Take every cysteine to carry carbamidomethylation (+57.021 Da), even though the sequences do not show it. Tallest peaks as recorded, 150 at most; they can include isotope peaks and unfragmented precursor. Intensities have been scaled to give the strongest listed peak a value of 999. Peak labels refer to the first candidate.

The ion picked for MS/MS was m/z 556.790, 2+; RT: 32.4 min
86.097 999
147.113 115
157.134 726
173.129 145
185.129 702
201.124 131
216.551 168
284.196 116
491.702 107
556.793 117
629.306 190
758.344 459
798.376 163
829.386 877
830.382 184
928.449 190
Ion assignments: y4 = 629.306; y5 +E = 758.344; y6 +A = 829.386; y7 +V = 928.449; b2 +AL = 185.129; b3 +V = 284.196; a2 = 157.134; parent++ = 556.793; imm L/I = 86.097
Candidate peptides:
#1 ALVAEYYQR	99%
Mods: none | Share of listed intensity explained: 81% | Bonds covered: 4 of 8 | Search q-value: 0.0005 | Precursor neutral mass: 1111.565 Da | Residues whose order the peaks leave open: A1-L2, Y6-R9

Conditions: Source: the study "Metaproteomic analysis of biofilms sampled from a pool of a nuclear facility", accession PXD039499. Experimental condition: organism: biofilm bacterial community (Sphingomonas, Caulobacter, Acidovorax); material: biofilm scraped from pool wall; setting: storage pool for radioactive materials in a nuclear facility. Protein digestion was performed with trypsin. The mass spectrometer was Q Exactive HF.